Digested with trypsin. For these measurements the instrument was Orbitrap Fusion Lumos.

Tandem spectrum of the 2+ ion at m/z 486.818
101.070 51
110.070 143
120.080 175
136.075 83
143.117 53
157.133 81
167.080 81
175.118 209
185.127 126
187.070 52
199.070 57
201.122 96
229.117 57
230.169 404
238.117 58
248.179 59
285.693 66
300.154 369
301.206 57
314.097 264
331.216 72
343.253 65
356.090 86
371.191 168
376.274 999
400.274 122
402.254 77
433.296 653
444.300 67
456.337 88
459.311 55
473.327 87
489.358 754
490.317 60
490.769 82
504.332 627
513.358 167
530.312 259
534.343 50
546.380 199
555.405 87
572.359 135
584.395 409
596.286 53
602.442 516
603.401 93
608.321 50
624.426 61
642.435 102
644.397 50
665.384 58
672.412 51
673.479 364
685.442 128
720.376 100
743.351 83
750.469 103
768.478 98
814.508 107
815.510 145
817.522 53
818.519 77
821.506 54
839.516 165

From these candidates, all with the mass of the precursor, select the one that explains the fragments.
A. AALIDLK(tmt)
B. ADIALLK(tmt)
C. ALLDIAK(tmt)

B; ADIALLK(tmt). Matches among the b and y ions: 2 for A, 7 for B and 2 for C.

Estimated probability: 95%
Ion assignments: 187.070 = b2; 230.169 = tag ion; 300.154 = b3; 371.191 = b4; 376.274 = y1; 489.358 = y2; 602.442 = y3; 673.479 = y4